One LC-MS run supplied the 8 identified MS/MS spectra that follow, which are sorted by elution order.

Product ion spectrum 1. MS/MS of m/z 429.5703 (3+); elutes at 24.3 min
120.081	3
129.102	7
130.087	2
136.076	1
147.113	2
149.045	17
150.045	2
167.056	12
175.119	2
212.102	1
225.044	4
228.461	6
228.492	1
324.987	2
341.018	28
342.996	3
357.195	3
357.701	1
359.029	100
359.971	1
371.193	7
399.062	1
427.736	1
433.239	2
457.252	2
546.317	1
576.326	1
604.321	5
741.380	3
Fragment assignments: 147.113 y1 +K, 433.239 y4 +ASQ, 457.252 b4, 604.321 b5 +F, 741.380 b6 +H, 371.193 b6^2, 427.736 b7^2 +I, 129.102 y1-18, 130.087 y1-17, 576.326 a5, 120.081 F immonium
Candidate: SRNVFHIASQK
Confidence in the match: 90%
Theoretical neutral mass: 1285.6891 Da; Backbone bonds with an ion: 5 of 10; Precursor neutral mass: 1285.689 Da; Stretches of unproven order: S1-V4, A8-Q10

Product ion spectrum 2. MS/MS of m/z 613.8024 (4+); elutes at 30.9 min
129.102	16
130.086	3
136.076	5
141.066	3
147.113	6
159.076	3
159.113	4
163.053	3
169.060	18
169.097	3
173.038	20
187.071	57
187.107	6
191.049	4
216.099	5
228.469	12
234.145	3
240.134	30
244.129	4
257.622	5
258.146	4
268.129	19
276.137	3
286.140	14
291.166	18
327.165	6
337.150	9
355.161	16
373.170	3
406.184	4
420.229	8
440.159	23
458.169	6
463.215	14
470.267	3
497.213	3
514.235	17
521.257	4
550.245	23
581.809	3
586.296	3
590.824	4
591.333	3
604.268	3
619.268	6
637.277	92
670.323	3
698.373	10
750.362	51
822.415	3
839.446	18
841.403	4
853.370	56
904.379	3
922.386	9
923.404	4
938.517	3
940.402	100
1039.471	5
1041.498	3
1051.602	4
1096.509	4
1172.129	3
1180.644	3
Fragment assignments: 147.113 y1 +K, 586.296 y6, 839.446 y8 +PR, 420.229 y8^2, 938.517 y9 +V, 1051.602 y10 +L, 1180.644 y11 +E, 590.824 y11^2, 698.373 y13^2 +SQ, 514.235 b4, 257.622 b4^2, 670.323 b6 +VG, 841.403 b9 +GGG, 1096.509 b22^2, 129.102 y1-18, 130.086 y1-17, 244.129 y2-17, 822.415 y8-17, 497.213 b4-17, 1039.471 b11-18
Candidate: QRNDVGGGGSESQELVPRPGGNNK
Confidence in the match: 90%
Theoretical neutral mass: 2451.1851 Da; Backbone bonds with an ion: 11 of 23; Precursor neutral mass: 2451.180 Da; Stretches of unproven order: Q1-D4, V5-G6, S10-E11, S12-Q13, P17-R18, P19-N22

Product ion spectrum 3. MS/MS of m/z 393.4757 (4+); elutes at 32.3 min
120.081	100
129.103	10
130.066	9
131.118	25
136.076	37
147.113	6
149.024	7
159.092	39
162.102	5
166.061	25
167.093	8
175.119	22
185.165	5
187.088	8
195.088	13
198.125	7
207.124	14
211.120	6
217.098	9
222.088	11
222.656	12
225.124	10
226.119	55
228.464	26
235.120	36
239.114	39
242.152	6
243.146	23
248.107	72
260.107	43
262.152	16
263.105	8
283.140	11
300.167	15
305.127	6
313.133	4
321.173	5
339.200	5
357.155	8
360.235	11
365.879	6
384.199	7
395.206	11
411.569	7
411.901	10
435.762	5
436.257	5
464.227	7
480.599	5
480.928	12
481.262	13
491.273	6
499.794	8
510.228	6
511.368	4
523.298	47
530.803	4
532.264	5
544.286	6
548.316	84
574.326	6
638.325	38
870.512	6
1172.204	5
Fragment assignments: 175.119 y1 +R, 222.656 y3^2 +IR, 870.512 y7, 435.762 y7^2, 499.794 y8^2 +Q, 548.316 y9^2 +P, 365.879 y9^3, 411.569 y10^3 +H, 242.152 b2 +LQ, 339.200 b3 +P, 491.273 y8-17^2, 225.124 b2-17, 411.901 y10^3+i
Candidate: LQPHPQLSPEIRR
Confidence in the match: 99%
Theoretical neutral mass: 1569.8740 Da; Backbone bonds with an ion: 7 of 12; Precursor neutral mass: 1569.874 Da; Stretches of unproven order: L1-Q2, L7-E10, I11-R12

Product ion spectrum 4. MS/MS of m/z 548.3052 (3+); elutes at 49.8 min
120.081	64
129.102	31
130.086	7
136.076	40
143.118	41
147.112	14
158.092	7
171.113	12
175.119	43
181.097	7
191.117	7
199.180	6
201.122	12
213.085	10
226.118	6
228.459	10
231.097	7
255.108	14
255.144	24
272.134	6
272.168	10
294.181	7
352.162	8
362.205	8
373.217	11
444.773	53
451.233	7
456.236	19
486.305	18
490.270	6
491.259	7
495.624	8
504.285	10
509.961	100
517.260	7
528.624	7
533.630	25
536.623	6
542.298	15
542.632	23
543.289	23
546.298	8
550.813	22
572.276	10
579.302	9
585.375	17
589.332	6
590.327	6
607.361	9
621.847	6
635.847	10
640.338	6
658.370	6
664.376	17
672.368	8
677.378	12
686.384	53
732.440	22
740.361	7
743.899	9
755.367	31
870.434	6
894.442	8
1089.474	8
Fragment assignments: 175.119 y1 +R, 272.168 y2 +P, 373.217 y3 +T, 486.305 y4 +I, 585.375 y5 +V, 732.440 y6 +F, 444.773 y7^2 +R, 550.813 y9^2 +PD, 607.361 y10^2 +L, 509.961 y13^3 +RGT, 272.134 b2 +DR, 543.289 b5 +GTL, 640.338 b6 +P, 755.367 b7 +D, 456.236 b8^2 +R, 579.302 b10^2 +FV, 635.847 b11^2 +I, 686.384 b12^2 +T, 158.092 y1-17, 255.144 y2-17, 255.108 b2-17, 894.442 b8-17, 677.378 b12-18^2, 542.298 parent-18^3, 542.632 parent-17^3, 213.085 int(PD), 120.081 F immonium
Candidate: DRGTLPDRFVITPR
Confidence in the match: 99%
Theoretical neutral mass: 1641.8951 Da; Backbone bonds with an ion: 12 of 13; Precursor neutral mass: 1641.894 Da; Stretches of unproven order: G3-T4

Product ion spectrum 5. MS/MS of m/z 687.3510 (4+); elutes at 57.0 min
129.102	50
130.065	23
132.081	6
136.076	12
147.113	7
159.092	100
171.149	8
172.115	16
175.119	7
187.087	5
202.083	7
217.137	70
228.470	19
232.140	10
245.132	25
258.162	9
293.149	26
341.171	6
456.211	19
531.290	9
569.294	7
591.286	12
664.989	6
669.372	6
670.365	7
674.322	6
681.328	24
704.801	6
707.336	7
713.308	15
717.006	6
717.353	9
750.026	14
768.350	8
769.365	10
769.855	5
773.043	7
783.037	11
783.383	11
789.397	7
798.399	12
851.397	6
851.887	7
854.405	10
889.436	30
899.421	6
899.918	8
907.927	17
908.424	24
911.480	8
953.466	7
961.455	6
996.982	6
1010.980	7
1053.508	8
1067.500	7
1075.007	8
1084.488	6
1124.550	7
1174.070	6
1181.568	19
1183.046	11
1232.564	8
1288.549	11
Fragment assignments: 147.113 y1 +K, 953.466 y8, 1181.568 y10 +PM, 591.286 y10^2, 854.405 y15^2, 798.399 b7, 911.480 b8 +I, 129.102 y1-18, 569.294 b5-17
Candidate: KLETNPDIKPSNVEPMEKEFGLCK
Confidence in the match: 90%
Theoretical neutral mass: 2745.3717 Da; Backbone bonds with an ion: 6 of 23; Precursor neutral mass: 2745.375 Da; Stretches of unproven order: K1-D7, P10-E14, P15-M16, E17-C23

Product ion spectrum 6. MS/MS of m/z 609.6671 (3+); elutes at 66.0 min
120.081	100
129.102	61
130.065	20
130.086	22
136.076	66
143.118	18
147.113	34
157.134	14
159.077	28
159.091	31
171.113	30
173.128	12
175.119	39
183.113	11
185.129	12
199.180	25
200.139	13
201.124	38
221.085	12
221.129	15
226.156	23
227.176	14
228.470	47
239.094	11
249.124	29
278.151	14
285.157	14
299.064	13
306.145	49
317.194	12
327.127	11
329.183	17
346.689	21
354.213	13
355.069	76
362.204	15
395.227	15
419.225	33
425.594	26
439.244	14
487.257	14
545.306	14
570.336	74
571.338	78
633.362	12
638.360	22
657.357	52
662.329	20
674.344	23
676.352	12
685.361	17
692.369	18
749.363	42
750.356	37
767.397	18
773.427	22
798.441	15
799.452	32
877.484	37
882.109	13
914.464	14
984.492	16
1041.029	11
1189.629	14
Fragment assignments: 147.113 y1 +K, 633.362 y5, 877.484 y7 +PF, 439.244 y7^2, 1189.629 y10 +PTN, 171.113 b2 +LG, 285.157 b3 +N, 638.360 b6 +PKQ, 129.102 y1-18, 130.086 y1-17, 487.257 y8-18^2, 143.118 a2, 120.081 F immonium
Candidate: LGNPKQPTNPFLEMIK
Confidence in the match: 90%
Theoretical neutral mass: 1825.9760 Da; Backbone bonds with an ion: 6 of 15; Precursor neutral mass: 1825.979 Da; Stretches of unproven order: L1-G2, P4-Q6, P7-N9, P10-F11, L12-I15

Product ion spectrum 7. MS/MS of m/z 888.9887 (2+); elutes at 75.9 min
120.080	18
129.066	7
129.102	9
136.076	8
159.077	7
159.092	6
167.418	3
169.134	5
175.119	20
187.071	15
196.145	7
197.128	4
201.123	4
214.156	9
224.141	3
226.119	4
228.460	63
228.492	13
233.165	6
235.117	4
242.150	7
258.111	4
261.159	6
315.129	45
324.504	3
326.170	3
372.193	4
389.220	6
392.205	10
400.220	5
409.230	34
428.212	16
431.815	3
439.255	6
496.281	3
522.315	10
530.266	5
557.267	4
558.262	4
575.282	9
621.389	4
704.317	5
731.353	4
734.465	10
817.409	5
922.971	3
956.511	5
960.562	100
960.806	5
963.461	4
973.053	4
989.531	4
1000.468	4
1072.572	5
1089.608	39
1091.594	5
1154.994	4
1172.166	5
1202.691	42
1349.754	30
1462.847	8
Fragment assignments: 175.119 y1 +R, 409.230 y3 +PH, 522.315 y4 +I, 621.389 y5 +V, 734.465 y6 +L, 960.562 y8 +PE, 1089.608 y9 +E, 1202.691 y10 +L, 1349.754 y11 +F, 1462.847 y12 +L, 187.071 b2 +GE, 315.129 b3 +Q, 428.212 b4 +L, 575.282 b5 +F, 817.409 b7 +LE, 392.205 y3-17, 1072.572 y9-17, 557.267 b5-18, 558.262 b5-17, 159.077 a2, 400.220 a4, 214.156 int(QL-28), 233.165 int(LF-28), 235.117 int(PH), 242.150 int(QL), 261.159 int(LF), 389.220 int(QLF), 439.255 int(PELV), 120.080 F immonium
Candidate: GEQLFLEPELVIPHR
Confidence in the match: 99%
Theoretical neutral mass: 1775.9570 Da; Backbone bonds with an ion: 11 of 14; Precursor neutral mass: 1775.963 Da; Stretches of unproven order: G1-E2, P8-E9, P13-H14

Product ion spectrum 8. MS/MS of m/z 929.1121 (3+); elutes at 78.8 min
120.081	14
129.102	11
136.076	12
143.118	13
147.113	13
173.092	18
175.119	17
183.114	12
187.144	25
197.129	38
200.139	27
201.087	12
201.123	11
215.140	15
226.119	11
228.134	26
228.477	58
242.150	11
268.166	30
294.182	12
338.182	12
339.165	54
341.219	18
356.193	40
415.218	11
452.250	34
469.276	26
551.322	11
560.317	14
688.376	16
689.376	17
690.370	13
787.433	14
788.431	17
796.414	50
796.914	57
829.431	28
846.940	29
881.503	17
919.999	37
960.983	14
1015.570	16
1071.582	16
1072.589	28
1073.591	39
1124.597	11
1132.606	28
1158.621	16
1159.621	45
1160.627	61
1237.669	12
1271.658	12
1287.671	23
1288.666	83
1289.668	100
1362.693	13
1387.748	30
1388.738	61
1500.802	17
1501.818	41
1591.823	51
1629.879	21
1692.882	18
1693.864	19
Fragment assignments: 147.113 y1 +K, 294.182 y2 +F, 881.503 y7, 1124.597 y9 +QD, 1237.669 y10 +I, 1591.823 y14, 796.414 y14^2, 1692.882 y15 +T, 846.940 y15^2, 960.983 y17^2 +EV, 215.140 b2 +IT, 415.218 b4 +AE, 129.102 y1-18, 197.129 b2-18, 268.166 b3-18, 187.144 a2, 226.119 int(PGA), 120.081 F immonium, 796.914 y14^2+i
Candidate: ITAEDCTMEVTPGAEIQDGRFNLFK
Confidence in the match: 90%
Theoretical neutral mass: 2784.3099 Da; Backbone bonds with an ion: 10 of 24; Precursor neutral mass: 2784.314 Da; Stretches of unproven order: I1-T2, A3-E4, D5-M8, E9-V10, P12-E15, Q17-D18, G19-L23

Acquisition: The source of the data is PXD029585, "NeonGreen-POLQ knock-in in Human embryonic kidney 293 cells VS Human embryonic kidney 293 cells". The sample was sourced from Homo sapiens. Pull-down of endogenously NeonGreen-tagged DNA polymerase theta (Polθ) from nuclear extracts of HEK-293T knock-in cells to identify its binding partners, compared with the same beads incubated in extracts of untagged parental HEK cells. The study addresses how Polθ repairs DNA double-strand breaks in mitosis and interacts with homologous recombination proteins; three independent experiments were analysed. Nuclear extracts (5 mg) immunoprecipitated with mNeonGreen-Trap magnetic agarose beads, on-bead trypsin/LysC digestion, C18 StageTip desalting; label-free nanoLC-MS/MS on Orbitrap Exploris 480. Sample details: strain: HEK-293T; material: nuclear extract; extract: mNeonGreen-Trap immunoprecipitation. The proteins had been digested by trypsin. Fragmentation was carried out by HCD, with Orbitrap Exploris 480 as the instrument.